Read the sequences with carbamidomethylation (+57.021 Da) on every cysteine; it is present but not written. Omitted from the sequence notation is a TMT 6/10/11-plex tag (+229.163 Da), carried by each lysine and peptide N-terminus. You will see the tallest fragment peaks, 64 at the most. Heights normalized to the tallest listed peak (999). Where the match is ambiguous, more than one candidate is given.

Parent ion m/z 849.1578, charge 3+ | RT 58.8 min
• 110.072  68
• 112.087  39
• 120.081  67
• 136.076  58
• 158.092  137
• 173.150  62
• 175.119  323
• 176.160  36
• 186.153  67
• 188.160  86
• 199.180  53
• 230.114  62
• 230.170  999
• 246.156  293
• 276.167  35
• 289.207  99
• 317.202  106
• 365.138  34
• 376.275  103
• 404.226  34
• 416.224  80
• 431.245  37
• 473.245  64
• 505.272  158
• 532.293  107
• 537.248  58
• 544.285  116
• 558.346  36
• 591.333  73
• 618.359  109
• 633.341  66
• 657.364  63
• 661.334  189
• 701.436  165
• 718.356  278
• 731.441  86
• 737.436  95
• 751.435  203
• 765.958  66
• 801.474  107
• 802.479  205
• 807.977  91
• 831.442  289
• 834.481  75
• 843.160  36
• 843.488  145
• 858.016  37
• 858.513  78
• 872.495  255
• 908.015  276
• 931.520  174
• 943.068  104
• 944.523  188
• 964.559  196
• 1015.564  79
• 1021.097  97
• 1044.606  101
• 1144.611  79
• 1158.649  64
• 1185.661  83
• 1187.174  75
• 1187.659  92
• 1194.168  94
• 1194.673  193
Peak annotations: 175.119 [y1 +R] | 276.167 [y2 +T] | 404.226 [y3 +Q] | 505.272 [y4 +T] | 618.359 [y5 +I] | 731.441 [y6 +L] | 802.479 [y7 +A] | 931.520 [y8 +E] | 1044.606 [y9 +L] | 701.436 [y10^2 +K] | 765.958 [y11^2 +E] | 801.474 [y12^2 +A] | 858.016 [y13^2 +L] | 943.068 [y15^2 +GL] | 317.202 [b1 +S] | 431.245 [b3 +GG] | 532.293 [b4 +T] | 661.334 [b5 +E] | 718.356 [b6 +G] | 831.442 [b7 +L] | 944.523 [b8 +L] | 1015.564 [b9 +A] | 1144.611 [b10 +E] | 751.435 [b11^2 +K] | 807.977 [b12^2 +L] | 872.495 [b13^2 +E] | 908.015 [b14^2 +A] | 964.559 [b15^2 +L] | 1021.097 [b16^2 +I] | 158.092 [y1-17] | 289.207 [a1] | 633.341 [a5] | 843.160 [precursor-18^3] | 843.488 [precursor-17^3] | 230.114 [internal TQ] | 558.346 [internal AEK] | 112.087 [R-17 immonium] | 230.170 [tag ion]
Sequences that fit:
1. SGGTEGLLAEKLEALITQTR (high, 99%)
Modified residues: only the fixed ones; Chemical formula: C105[13C]8H195N27[15N]2O36; Species: Mus musculus; Stretches of unproven order: none

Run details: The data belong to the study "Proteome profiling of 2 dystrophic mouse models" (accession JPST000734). Taxonomy: Mus musculus. The sample: strain: C57BL/6 background; material: tibialis anterior muscle; health: mixed: healthy and Duchenne muscular dystrophy models; multiplexed genotypes: wild type, mdx, mdx52 (3 mice each); fraction: IEF fraction 68. The digestion used trypsin. Fragmentation was carried out by HCD, with Q Exactive as the instrument.